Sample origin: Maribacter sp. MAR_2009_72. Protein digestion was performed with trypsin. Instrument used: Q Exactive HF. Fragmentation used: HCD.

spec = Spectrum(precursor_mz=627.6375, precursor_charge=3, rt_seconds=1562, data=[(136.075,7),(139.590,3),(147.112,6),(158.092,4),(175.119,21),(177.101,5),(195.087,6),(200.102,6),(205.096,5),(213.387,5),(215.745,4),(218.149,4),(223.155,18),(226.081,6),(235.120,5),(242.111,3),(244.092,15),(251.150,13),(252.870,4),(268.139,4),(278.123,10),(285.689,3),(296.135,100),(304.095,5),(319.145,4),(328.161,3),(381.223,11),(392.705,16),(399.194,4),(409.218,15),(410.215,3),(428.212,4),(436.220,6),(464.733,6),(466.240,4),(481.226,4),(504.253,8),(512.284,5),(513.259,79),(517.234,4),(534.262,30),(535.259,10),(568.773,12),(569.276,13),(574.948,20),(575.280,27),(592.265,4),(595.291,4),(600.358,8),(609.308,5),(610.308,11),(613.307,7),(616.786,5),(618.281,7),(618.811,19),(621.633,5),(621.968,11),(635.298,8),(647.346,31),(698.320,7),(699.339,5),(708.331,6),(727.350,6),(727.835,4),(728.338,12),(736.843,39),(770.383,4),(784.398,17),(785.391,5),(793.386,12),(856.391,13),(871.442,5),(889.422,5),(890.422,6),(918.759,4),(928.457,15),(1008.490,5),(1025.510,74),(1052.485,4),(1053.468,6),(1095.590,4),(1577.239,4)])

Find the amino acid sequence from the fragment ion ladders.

From precursor m/z 627.6375 and charge 3+, the neutral mass comes to 1879.891 Da.

The y-ion series, read from the C-terminus, with a start of 19.018 (water plus a proton):
y1 175.119: +156.101 = R
y? 534.262: +359.143 = unidentified residues
y? 647.346: +113.084 = L/I
y? 784.398: +137.052 = H
y? 871.442: +87.044 = S
y? 928.457: +57.015 = G
y? 1025.510: +97.053 = P
Gap from the last y ion to MH+: 855.39 = unidentified residues

b ladder from the N-terminus, baseline proton = 1.007:
b? 296.135: +295.128 = unidentified residues
b? 409.218: +113.083 = L/I
b? 466.240: +57.022 = G
b? 613.307: +147.067 = F
b? 727.350: +114.043 = N
b? 856.391: +129.041 = E

Result: {295.128}LGFNEPGSHL{359.143}R, incomplete where a mass is shown. L is written for L/I.

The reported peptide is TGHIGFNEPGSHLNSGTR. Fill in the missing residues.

Gap 295.128 -> TGH (295.128)
Gap 359.143 -> NSGT (359.144)
Calculated mass 1879.893 Da; observed 1879.891 Da.

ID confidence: high
What each peak is: 175.119 = y1 | 534.262 = y5 | 647.346 = y6 | 784.398 = y7 | 392.705 = y7 2+ | 871.442 = y8 | 436.220 = y8 2+ | 928.457 = y9 | 464.733 = y9 2+ | 1025.510 = y10 | 513.259 = y10 2+ | 708.331 = y13 2+ | 736.843 = y14 2+ | 793.386 = y15 2+ | 574.948 = y16 3+ | 890.422 = y17 2+ | 296.135 = b3 | 409.218 = b4 | 466.240 = b5 | 613.307 = b6 | 727.350 = b7 | 856.391 = b8 | 158.092 = y1-NH3 | 517.234 = y5-NH3 | 1008.490 = y10-NH3 | 504.253 = y10-H2O 2+ | 568.773 = y11-H2O 2+ | 727.835 = y14-H2O 2+ | 728.338 = y14-NH3 2+ | 278.123 = b3-H2O | 595.291 = b6-H2O | 268.139 = a3 | 381.223 = a4 | 621.633 = p-H2O 3+ | 177.101 = internal GF-CO | 195.087 = internal GH | 205.096 = internal GF | 223.155 = internal HI-CO | 226.081 = internal NE-H2O | 242.111 = internal PGS | 244.092 = internal NE | 251.150 = internal HI | 569.276 = y11-H2O 2+ isotope | 575.280 = y16 3+ isotope